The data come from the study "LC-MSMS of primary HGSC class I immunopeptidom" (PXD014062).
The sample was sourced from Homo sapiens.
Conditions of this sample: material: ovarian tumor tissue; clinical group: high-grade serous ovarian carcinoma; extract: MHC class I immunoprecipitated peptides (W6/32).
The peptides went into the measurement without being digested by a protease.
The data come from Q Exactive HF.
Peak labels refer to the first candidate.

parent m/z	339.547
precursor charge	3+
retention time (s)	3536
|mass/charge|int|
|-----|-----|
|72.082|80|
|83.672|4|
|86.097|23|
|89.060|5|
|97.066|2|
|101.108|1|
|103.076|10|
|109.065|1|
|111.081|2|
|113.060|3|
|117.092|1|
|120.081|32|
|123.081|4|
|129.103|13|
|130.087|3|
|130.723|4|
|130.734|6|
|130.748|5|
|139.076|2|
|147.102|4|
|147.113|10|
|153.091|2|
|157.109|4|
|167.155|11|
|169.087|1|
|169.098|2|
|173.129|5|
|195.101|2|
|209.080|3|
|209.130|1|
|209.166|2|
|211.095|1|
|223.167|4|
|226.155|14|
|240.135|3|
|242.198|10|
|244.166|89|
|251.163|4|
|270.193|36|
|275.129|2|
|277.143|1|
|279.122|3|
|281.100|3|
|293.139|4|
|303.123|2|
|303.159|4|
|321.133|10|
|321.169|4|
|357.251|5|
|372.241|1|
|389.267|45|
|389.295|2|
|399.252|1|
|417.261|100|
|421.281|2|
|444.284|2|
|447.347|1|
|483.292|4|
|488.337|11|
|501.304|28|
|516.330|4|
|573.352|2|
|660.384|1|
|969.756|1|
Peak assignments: b3 (417.261); y2 (244.166); imm. V (72.082); a3 (389.267); b2 (270.193); imm. F (120.081); y5 (501.304); imm. L/I (86.097); y2-H2O (226.155); y1-H2O (129.103); a4 (488.337); a2 (242.198); y1 (147.113); y3 (357.251); b4 (516.330); y5-H2O (483.292); y1-NH3 (130.087); y4 (444.284); b5 (573.352); b3-H2O (399.252); imm. K (101.108); b6 (660.384)
Possible peptides:
1) RLFVGSIPK (confidence 0.99)
Chemical formula: C48H81N13O11; Calculated monoisotopic mass: 1015.6179 Da; Intensity explained: 79%; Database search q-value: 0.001; Observed mass: 1015.619 Da; Order not shown by the fragments: R1-L2